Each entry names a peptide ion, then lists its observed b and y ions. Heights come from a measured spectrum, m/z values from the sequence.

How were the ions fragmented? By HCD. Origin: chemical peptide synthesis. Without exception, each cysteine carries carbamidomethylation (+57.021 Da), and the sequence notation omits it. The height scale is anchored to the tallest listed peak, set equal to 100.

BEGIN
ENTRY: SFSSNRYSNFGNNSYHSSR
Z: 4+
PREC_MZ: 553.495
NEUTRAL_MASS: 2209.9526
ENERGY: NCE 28
Product m/z  I(rel)       Ion
--------------------------------------
235.108      14           b2
243.625      3            y4++
262.151      1            y2
322.140      2            b3
325.156      1            y5++
349.183      6            y3
368.672      2            y6++
425.694      2            y7++
482.715      2            y8++
486.242      8            y4
511.226      8            y9++
584.760      5            y10++
601.603      3            y15+++
630.614      13           y16+++
641.782      2            y11++
649.305      6            y5
659.625      100          y17+++
685.298      2            y12++
708.647      3            y18+++
736.337      5            y6
850.380      3            y7
964.423      2            y8
1021.445     3            y9
END

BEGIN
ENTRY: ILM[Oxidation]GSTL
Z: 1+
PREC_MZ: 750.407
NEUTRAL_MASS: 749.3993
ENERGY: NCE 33
Product m/z  I(rel)       Ion
--------------------------------------
227.175      100          b2
233.150      18           y2
374.211      62           b3
431.232      33           b4
518.264      19           b5
524.238      36           y5
619.312      18           b6
637.323      27           y6
END

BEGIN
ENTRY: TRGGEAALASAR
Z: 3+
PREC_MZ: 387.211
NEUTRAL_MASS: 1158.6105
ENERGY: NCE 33
Product m/z  I(rel)       Ion
--------------------------------------
158.092      7            b3++
175.119      22           y1
246.156      6            y2
258.156      3            b2
259.158      2            y5++
286.643      2            b6++
315.178      1            b3
322.162      1            b7++
333.188      38           y3
372.199      3            b4
404.225      100          y4
501.242      35           b5
517.309      40           y5
572.279      52           b6
588.346      7            y6
643.316      63           b7
756.400      6            b8
END

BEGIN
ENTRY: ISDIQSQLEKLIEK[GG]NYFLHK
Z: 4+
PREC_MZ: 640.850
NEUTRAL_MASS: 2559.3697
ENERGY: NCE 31
Product m/z  I(rel)       Ion
--------------------------------------
147.113      16           y1
201.123      79           b2
284.172      18           y2
316.150      34           b3
397.256      11           y3
411.219      2            y6++
429.234      4            b4
532.288      11           y7++
544.324      14           y4
557.293      4            b5
571.806      4            b10++
596.809      11           y8++
653.351      9            y9++
668.702      13           y15+++
707.388      10           y5
709.893      9            y10++
711.388      31           y16+++
749.083      29           y17+++
749.412      37           b13++
772.384      7            b7
773.941      17           y11++
787.425      47           y18+++
805.429      10           b19+++
816.436      96           y19+++
821.430      21           y6
838.462      24           y12++
870.481      4            b14++
895.004      36           y13++
959.033      16           y14++
1002.549     100          y15++
1063.568     12           y7
1066.579     40           y16++
1123.121     5            y17++
1142.605     9            b10
1192.611     14           y8
END

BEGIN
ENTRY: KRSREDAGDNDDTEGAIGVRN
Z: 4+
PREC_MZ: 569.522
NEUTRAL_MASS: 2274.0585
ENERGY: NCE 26
Product m/z  I(rel)       Ion
--------------------------------------
133.061      19           y1
279.672      17           y5++
289.162      5            y2
343.701      2            y7++
386.707      2            b6++
388.230      11           y3
408.222      1            y8++
415.525      2            b11+++
445.252      100          y4
453.868      5            b12+++
458.746      2            y9++
487.550      13           b13+++
508.249      6            b9++
530.564      13           b14+++
549.572      29           b15+++
558.336      42           y5
565.271      14           b10++
573.251      17           b16+++
610.945      2            b17+++
622.784      11           b11++
629.373      8            y6
629.952      2            b18+++
680.298      36           b12++
686.394      37           y7
715.009      3            b20+++
716.819      2            y14++
730.822      21           b13++
795.343      22           b14++
815.437      7            y8
823.854      53           b15++
859.372      78           b16++
944.425      3            b18++
END